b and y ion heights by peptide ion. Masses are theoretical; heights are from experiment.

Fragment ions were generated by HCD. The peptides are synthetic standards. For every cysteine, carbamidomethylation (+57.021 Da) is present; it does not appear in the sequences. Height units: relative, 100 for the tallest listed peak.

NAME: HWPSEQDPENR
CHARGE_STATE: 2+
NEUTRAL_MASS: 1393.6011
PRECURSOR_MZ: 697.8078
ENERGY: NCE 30
mz,rel_int (%),ion
1071.470,100,y9
324.146,66,b2
515.257,39,y4
629.278,11,y10(2+)
880.358,8,b7
289.162,5,y2
536.239,5,y9(2+)
974.417,4,y8
1257.549,4,y10
758.343,2,y6
887.385,2,y7
175.119,1,y1
630.284,1,y5

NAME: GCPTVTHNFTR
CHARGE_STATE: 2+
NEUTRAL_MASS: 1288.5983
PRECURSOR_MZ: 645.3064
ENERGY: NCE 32
mz,rel_int (%),ion
536.780,100,y9(2+)
1072.553,74,y9
775.385,49,y6
537.278,44,y4
218.059,27,b2
674.337,22,y5
874.453,22,y7
975.501,15,y8
488.254,10,y8(2+)
437.730,9,y7(2+)
175.119,6,y1
337.672,4,y5(2+)
388.196,4,y6(2+)
616.796,4,y10(2+)
416.160,3,b4
423.235,3,y3
276.167,2,y2

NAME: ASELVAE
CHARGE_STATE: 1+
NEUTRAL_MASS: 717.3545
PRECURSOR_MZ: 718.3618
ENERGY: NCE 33
mz,rel_int (%),ion
288.119,100,b3
401.203,91,b4
159.076,21,b2
219.098,16,y2
500.271,16,b5
148.060,7,y1
318.166,6,y3
571.309,5,b6

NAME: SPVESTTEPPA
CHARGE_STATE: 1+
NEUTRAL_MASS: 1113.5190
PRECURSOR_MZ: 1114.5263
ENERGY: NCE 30
mz,rel_int (%),ion
284.160,100,y3
413.203,38,y4
187.108,25,y2
500.235,16,b5
831.373,14,y8
185.092,6,b2
514.251,5,y5
702.330,5,y7
601.283,3,b6

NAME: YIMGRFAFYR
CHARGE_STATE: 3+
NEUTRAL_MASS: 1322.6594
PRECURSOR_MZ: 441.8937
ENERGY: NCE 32
mz,rel_int (%),ion
524.263,100,y8(2+)
580.805,34,y9(2+)
175.119,14,y1
458.743,12,y7(2+)
703.356,7,y5
485.251,4,y3
556.288,4,y4
277.155,3,b2
338.182,2,y2

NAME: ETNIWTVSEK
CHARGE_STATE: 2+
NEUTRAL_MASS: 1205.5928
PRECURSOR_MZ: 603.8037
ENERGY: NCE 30
mz,rel_int (%),ion
749.383,100,y6
563.304,42,y5
363.187,26,y3
976.510,20,y8
345.140,15,b3
862.467,15,y7
462.256,13,y4
231.098,7,b2
147.113,6,y1
276.155,4,y2
458.225,3,b4
1077.557,2,y9

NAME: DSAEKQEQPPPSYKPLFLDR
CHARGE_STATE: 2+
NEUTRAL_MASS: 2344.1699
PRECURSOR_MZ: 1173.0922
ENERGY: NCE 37
mz,rel_int (%),ion
1429.784,100,y12
760.435,50,y6
175.119,44,y1
659.299,39,b6
403.146,37,b4
1332.731,32,y11
788.342,29,b7
274.103,21,b3
1235.678,18,y10
550.298,16,y4
916.401,13,b8
403.230,11,y3
666.869,11,y11(2+)
888.530,10,y7
203.066,9,b2
531.241,8,b5
290.146,7,y2
715.396,7,y12(2+)
1013.453,7,b9

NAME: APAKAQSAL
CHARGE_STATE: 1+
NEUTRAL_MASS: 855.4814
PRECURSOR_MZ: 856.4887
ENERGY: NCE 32
mz,rel_int (%),ion
439.266,100,b5
368.229,73,b4
725.394,73,b8
567.325,60,b6
654.357,57,b7
240.134,42,b3
617.362,42,y6
169.097,33,b2
785.452,9,y8
688.399,8,y7

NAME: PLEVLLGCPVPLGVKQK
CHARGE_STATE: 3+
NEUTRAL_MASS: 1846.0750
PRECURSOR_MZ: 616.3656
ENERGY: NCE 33
mz,rel_int (%),ion
769.493,100,y7
385.250,26,y7(2+)
882.475,23,b8
965.614,22,y9
552.339,17,b5
665.423,16,b6
340.187,15,b3
439.255,14,b4
559.356,13,y5
211.144,10,b2
722.445,10,b7
403.266,7,y3
672.440,6,y6
1182.666,6,y11
704.921,4,y13(2+)
818.976,4,y15(2+)
147.113,3,y1
483.311,3,y9(2+)
563.326,3,y10(2+)
591.837,3,y11(2+)
275.171,2,y2
648.379,2,y12(2+)
754.455,2,y14(2+)
868.561,2,y8
1078.597,2,b10
1125.645,2,y10
875.518,1,y16(2+)

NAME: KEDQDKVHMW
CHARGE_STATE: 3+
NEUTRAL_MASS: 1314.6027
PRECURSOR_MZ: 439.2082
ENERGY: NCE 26
mz,rel_int (%),ion
490.743,100,b8(2+)
205.097,98,y1
556.264,79,b9(2+)
594.261,44,y9(2+)
336.138,42,y2
373.172,16,b3
529.740,14,y8(2+)
572.265,14,y4
472.226,9,y7(2+)
616.257,9,b5
350.684,7,y5(2+)
501.230,7,b4
700.360,5,y5
815.387,2,y6

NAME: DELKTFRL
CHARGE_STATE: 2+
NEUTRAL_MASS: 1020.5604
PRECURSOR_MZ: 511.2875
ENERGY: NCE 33
mz,rel_int (%),ion
536.319,100,y4
664.414,85,y5
245.077,64,b2
777.498,33,y6
389.253,19,y6(2+)
332.711,17,y5(2+)
435.271,15,y3
445.740,8,b7(2+)
453.774,8,y7(2+)
288.203,4,y2
358.161,4,b3
132.102,2,y1
587.304,2,b5
890.473,1,b7

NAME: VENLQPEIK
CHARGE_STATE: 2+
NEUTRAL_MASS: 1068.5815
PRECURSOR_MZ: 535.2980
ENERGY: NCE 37
mz,rel_int (%),ion
486.292,100,y4
229.118,36,b2
260.197,35,y2
841.478,23,y7
343.161,16,b3
147.113,11,y1
970.520,10,y8
727.435,8,y6
614.351,5,y5
389.239,4,y3
456.245,3,b4

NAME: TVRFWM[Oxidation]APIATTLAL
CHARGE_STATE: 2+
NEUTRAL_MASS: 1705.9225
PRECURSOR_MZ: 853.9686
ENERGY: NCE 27
mz,rel_int (%),ion
595.313,100,b10(2+)
908.445,65,b7
559.794,55,b9(2+)
1118.582,46,b9
1189.619,40,b10
503.252,35,b8(2+)
645.837,32,b11(2+)
837.408,27,b6
203.139,25,y2
1391.714,24,b12
788.421,21,b14(2+)
1290.666,18,b11
696.361,15,b12(2+)
752.903,15,b13(2+)
454.726,14,b7(2+)
357.224,12,b3
316.223,11,y3
690.372,11,b5
799.492,9,y8
1504.798,8,b13
132.102,6,y1
417.271,6,y4
518.318,5,y5
753.911,5,y13(2+)
201.123,4,b2
504.293,4,b4
589.356,2,y6
870.529,2,y9
1506.814,2,y13

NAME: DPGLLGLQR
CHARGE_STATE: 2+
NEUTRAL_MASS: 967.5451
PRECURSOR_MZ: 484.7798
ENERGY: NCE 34
mz,rel_int (%),ion
586.367,100,y5
473.283,82,y4
270.108,69,b3
756.473,57,y7
213.087,32,b2
699.451,24,y6
383.193,16,b4
175.119,13,y1
427.266,12,y8(2+)
416.262,6,y3
496.277,6,b5
303.178,5,y2
553.298,1,b6